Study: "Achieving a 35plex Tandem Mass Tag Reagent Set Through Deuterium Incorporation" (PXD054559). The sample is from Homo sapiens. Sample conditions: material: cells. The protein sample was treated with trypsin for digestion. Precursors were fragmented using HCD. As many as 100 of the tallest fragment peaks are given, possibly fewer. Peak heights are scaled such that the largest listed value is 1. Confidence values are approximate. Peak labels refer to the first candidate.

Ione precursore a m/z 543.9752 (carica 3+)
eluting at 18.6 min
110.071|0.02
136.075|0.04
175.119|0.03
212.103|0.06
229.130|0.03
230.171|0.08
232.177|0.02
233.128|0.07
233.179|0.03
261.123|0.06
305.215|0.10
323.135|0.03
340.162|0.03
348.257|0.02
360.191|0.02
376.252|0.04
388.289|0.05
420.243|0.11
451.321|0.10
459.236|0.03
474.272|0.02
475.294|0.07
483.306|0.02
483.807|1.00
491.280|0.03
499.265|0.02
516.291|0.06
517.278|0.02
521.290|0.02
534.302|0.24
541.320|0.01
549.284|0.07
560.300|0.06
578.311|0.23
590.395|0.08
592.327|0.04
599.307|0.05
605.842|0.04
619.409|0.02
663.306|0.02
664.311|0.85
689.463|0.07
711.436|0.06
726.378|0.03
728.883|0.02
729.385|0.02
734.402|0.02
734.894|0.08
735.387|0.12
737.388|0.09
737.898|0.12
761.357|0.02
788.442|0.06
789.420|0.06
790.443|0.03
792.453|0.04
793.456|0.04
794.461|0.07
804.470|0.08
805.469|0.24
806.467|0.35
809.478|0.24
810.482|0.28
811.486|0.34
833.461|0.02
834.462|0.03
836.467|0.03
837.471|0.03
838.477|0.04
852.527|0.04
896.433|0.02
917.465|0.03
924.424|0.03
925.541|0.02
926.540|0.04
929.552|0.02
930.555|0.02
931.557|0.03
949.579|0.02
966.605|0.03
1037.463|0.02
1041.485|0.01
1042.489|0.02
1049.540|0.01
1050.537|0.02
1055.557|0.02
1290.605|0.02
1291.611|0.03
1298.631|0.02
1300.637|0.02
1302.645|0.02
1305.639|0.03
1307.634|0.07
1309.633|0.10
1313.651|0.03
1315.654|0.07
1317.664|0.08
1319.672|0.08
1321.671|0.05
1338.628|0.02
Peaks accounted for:
| m/z | ion |
|---|---|
| 451.321 | y1 +K[TMTpro] |
| 966.605 | y5 |
| 483.807 | y5^2+ |
| 541.320 | y6^2+ +D |
| 605.842 | y7^2+ +E |
| 420.243 | b1 +[TMTpro]-D |
| 549.284 | b2 +E |
| 664.311 | b3 +D |
| 761.357 | b4 +P |
| 924.424 | b5 +Y |
| 590.395 | y2-17 |
| 689.463 | y3-17 |
| 852.527 | y4-17 |
| 949.579 | y5-17 |
| 475.294 | y5-17^2+ |
| 521.290 | a2 |
| 896.433 | a5 |
| 360.191 | int(PYV) |
| 516.291 | int(PYVR) |
| 136.075 | imm(Y) |
| 305.215 | tag ion |
Proposed sequence: [TMTpro]-DEDPYVRK[TMTpro] (confidence 0.99)
Mods: a TMTpro tag on the N-terminus and a TMTpro tag on K8
Elemental formula: C60[13C]14H118N14[15N]4O22
Cleavages seen: 6 of 7
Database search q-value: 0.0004